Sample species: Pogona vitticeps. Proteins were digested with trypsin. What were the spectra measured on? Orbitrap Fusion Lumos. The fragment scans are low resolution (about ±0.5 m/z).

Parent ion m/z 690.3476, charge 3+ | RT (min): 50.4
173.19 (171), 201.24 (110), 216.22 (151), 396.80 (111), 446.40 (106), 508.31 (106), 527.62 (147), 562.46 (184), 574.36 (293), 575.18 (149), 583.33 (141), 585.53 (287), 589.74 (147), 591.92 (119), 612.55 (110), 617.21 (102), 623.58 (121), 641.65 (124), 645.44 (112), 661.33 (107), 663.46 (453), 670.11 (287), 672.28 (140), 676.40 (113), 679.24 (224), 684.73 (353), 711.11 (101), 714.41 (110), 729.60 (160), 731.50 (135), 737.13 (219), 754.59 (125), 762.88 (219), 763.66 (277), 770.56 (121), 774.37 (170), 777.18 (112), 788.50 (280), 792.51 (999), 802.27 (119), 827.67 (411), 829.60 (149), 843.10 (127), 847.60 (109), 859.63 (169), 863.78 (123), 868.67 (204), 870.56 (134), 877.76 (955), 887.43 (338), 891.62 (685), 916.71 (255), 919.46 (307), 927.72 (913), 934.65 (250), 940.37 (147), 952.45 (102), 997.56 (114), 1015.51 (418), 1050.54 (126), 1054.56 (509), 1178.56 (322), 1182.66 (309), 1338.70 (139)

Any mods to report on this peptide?
None.

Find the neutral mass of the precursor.
2068.021 Da, the result of (m/z minus 1.00728) times 3.

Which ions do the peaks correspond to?
562.46: y5, 663.46: y6 +T, 792.51: y7 +E, 396.80: y7++, 891.62: y8 +V, 446.40: y8++, 1054.56: y9 +Y, 1182.66: y10 +Q, 591.92: y10++, 641.65: y11++ +V, 1338.70: y12 +G, 670.11: y12++, 762.88: y13++ +W, 827.67: y14++ +E, 927.72: y16++ +AE, 216.22: b2 +SK, 731.50: b6, 788.50: b7 +G, 887.43: b8 +V, 1015.51: b9 +Q, 508.31: b9++, 1178.56: b10 +Y, 589.74: b10++, 645.44: y6-H2O, 714.41: b6-NH3, 870.56: b8-NH3, 997.56: b9-H2O, 684.73: parent-H2O+++

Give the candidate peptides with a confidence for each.
SKAEEWGVQYVETSAKTR
Assignment confidence: almost certain, 99%

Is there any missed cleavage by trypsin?
n = 2; after K2 and K16.

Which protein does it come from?
small monomeric GTPase (RALB, A0A6J0UKR8), residues 145 to 162.

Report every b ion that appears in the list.
b2, b6, b7, b8, b9 and b10.